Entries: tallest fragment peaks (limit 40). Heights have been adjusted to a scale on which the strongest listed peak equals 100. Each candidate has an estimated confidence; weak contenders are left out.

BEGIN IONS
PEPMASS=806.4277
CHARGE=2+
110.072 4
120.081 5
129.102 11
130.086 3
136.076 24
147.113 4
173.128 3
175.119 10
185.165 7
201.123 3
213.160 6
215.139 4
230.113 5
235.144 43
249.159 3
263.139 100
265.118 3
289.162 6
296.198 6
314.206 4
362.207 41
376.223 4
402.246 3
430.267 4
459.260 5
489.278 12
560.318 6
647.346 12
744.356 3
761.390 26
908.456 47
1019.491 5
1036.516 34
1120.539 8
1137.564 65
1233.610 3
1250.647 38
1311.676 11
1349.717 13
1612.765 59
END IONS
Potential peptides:
  VYVLTQFNSASLNR: 0.99
Elemental formula: C72H114N20O22 | Calculated monoisotopic mass: 1610.8417 Da | Mass error: -0.5 ppm | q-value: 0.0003 | From protein: Glucose-1-phosphate adenylyltransferase (LOC100839765, I1GNL6) | Residues: 120-133 | Observed mass: 1610.841 Da
Fragment ions:
120.081 F immonium
136.076 Y immonium
173.128 internal SL-CO
175.119 y1
185.165 internal VL-CO
201.123 internal SL
213.160 internal VL
215.139 internal LT
230.113 internal TQ
235.144 a2
263.139 b2
289.162 y2
296.198 internal VLT-H2O
314.206 internal VLT
362.207 b3
376.223 internal YVL
402.246 y3
489.278 y4
560.318 y5
647.346 y6
744.356 y7-NH3
761.390 y7
908.456 y8
1019.491 y9-NH3
1036.516 y9
1120.539 y10-NH3
1137.564 y10
1250.647 y11
1349.717 y12

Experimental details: Species of origin: Brachypodium distachyon. Experimental condition: material: leaf; health: healthy; extract: co-immunoprecipitation eluate, in-gel trypsin digest. enzyme=trypsin. Run on Q Exactive HF. Where isotope peaks gave a fragment's charge, it was converted to its singly charged m/z.